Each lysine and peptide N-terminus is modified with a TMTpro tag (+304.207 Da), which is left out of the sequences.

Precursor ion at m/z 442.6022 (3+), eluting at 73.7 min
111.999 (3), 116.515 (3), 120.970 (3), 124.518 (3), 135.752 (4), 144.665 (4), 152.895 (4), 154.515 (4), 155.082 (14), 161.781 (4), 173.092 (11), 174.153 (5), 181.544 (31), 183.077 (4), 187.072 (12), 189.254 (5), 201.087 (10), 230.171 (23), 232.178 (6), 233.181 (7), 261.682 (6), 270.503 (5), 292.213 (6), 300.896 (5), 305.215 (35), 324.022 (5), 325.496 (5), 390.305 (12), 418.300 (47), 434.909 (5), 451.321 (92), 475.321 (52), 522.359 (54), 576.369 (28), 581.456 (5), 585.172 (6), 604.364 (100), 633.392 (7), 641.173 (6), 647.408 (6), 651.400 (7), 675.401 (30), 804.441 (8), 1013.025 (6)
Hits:
1. IGEAEAK [confident]
Chemical formula: C46[13C]14H102N10[15N]4O18
Precursor mass error: +0.0 ppm
Explained intensity: 74%
Bond coverage: 6 of 6
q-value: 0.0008
Neutral mass: 1324.785 Da
Stretches of unproven order: none
Peak annotations: 173.092 -> int(EA-CO); 183.077 -> int(EA-H2O); 187.072 -> int(GE); 201.087 -> int(EA); 261.682 -> y2^2; 305.215 -> cleaved tag; 390.305 -> a1; 418.300 -> b1; 451.321 -> y1; 475.321 -> b2; 522.359 -> y2; 576.369 -> a3; 604.364 -> b3; 633.392 -> y3-H2O; 647.408 -> a4; 651.400 -> y3; 675.401 -> b4; 804.441 -> b5

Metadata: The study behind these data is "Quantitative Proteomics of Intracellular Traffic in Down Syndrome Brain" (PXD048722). Derived from Mus musculus. The protein sample was treated with trypsin for digestion. These spectra were measured on Orbitrap Fusion.